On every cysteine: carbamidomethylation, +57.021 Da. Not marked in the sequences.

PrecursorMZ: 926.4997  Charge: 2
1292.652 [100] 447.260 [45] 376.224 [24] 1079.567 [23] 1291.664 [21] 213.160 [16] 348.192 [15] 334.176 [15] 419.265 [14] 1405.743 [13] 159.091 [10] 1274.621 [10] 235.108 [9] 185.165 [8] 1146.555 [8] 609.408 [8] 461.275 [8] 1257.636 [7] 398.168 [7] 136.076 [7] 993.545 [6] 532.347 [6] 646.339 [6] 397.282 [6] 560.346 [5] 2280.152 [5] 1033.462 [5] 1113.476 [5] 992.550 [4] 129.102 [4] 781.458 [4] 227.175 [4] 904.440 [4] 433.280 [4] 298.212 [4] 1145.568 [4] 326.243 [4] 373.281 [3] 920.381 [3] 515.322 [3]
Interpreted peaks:
373.281,y(3)
609.408,y(5)
781.458,y(7)
993.545,y(9)
1292.652,y(12)
1405.743,y(13)
213.160,b(2)
376.224,b(3)
447.260,b(4)
560.346,b(5)
129.102,y(1)-H2O
185.165,a(2)
419.265,a(4)
532.347,a(5)
227.175,int LL
235.108,int YA
326.243,int VLL
334.176,int VYA
348.192,int YAL
136.076,immonium Y
Assignment: IVYALPDSPDGN[Deamidated]HVLLK (probable, 95%)
Chemical formula: C85H134N20O26; Theoretical neutral mass: 1850.9778 Da; Explained intensity: 68%; Bond coverage: 8 of 16; Protein: PurE domain-containing protein (NEMVEDRAFT_v1g142804, A7T273); Protein positions: 14-30

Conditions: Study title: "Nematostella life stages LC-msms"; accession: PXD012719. Species: Nematostella vectensis. The digestion used trypsin. Instrument: Q Exactive. The peak lists were processed by MaxQuant, which moves fragments of known charge to their 1+ m/z.